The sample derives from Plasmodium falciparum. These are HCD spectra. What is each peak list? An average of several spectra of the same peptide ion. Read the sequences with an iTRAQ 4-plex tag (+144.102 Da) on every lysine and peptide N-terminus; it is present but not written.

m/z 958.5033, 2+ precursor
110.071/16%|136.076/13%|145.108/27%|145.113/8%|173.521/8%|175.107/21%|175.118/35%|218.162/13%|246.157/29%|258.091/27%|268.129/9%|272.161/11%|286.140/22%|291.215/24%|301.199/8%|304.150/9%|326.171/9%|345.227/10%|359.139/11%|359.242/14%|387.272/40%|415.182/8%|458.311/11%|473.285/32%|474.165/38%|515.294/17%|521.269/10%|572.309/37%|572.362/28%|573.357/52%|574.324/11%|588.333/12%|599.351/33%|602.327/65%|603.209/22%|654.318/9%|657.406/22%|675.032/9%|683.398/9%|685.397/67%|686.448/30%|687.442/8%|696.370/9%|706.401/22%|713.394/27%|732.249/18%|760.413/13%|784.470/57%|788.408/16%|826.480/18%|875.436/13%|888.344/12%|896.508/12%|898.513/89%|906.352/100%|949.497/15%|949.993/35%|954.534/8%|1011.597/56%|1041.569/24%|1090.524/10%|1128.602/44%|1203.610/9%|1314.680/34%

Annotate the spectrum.
mz,ion
175.118,y1 +R
387.272,y3 +LV
599.351,y5 +PD
713.394,y6 +N
826.480,y7 +I
954.534,y8 +Q
1041.569,y9 +S
1128.602,y10 +S
1314.680,y11 +W
246.157,b1 +T
359.242,b2 +L
473.285,b3 +N
602.327,b4 +E
788.408,b5 +W
875.436,b6 +S
1090.524,b8 +SQ
1203.610,b9 +I
696.370,y6-NH3
218.162,a1
574.324,a4
760.413,a5
949.497,parent-H2O^2+
949.993,parent-NH3^2+
326.171,internal PDL
145.108,tag ion

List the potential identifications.
* TLNEWSSQINPDLVR | 99%

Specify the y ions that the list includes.
y1, y3, y5, y6, y7, y8, y9, y10 and y11.